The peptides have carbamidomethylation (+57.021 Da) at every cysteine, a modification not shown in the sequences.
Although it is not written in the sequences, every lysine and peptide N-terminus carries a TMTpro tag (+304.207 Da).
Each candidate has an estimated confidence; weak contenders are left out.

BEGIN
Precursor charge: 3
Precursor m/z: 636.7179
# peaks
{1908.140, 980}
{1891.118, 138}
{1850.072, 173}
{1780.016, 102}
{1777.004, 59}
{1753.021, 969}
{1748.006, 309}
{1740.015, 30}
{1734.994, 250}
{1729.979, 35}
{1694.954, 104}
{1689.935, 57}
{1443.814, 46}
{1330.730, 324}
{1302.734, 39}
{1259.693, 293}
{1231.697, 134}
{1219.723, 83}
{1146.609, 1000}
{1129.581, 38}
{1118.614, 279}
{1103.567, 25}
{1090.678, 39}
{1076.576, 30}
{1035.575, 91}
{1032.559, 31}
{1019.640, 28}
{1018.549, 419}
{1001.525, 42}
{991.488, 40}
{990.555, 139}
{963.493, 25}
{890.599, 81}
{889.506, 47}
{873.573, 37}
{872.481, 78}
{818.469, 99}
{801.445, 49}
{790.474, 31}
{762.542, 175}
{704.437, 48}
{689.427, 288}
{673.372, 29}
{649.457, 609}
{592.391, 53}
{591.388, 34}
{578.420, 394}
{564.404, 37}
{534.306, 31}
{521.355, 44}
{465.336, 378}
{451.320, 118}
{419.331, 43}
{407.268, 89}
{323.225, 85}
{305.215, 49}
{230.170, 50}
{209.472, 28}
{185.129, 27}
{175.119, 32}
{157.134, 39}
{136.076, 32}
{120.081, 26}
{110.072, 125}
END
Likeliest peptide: unidentified
Observed mass: 1907.132 Da

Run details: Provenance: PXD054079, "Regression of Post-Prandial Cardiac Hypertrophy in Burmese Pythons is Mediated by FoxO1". Sample from Python bivittatus. Sample details: material: heart ventricle tissue; mixed: pooled feeding timepoints (TMT multiplex). For digestion, trypsin was used. Spectra from Q Exactive HF-X. Peaks come from MaxQuant's processed lists, in which most multiply charged fragments are given as 1+.